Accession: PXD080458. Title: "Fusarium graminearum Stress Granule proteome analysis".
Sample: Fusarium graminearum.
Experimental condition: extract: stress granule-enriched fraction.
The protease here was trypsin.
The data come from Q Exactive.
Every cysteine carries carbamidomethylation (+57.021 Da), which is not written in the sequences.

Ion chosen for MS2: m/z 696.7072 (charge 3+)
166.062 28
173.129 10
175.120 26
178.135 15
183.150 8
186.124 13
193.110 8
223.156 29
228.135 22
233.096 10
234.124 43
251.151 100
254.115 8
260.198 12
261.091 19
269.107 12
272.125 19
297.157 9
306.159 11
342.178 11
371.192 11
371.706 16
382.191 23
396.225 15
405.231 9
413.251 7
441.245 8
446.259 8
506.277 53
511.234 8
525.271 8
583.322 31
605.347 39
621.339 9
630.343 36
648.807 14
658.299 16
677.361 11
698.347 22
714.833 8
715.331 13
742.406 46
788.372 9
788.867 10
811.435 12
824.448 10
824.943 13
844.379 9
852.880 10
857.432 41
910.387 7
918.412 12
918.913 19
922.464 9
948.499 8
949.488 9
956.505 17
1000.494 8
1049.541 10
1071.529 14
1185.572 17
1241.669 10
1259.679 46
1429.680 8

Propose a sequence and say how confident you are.
1. GGLNVTSTVPLTHIDHGEIK, 99%

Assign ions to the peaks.
228.14 b3; 260.20 y2; 342.18 b4; 413.25 a5; 441.25 b5; 446.26 y4; 525.27 y9^2+; 583.32 y5; 621.34 y11-H2O^2+; 630.34 y11^2+; 677.36 internal PLTHID; 698.35 y6; 811.44 y7; 824.45 y15^2+; 824.94 y15^2+ isotope; 948.50 y8; 1049.54 y9; 1241.67 y11-H2O; 1259.68 y11
Another precursor seems to contribute: LHMEFDQNDVDHVTVMR (3+, m/z 695.99): 175.12 y1; 251.15 b2; 306.16 y2; 382.19 b3; 405.23 y3; 506.28 y4; 511.23 b4; 605.35 y5; 658.30 b5; 742.41 y6; 857.43 y7; 956.51 y8; 1071.53 y9; 1185.57 y10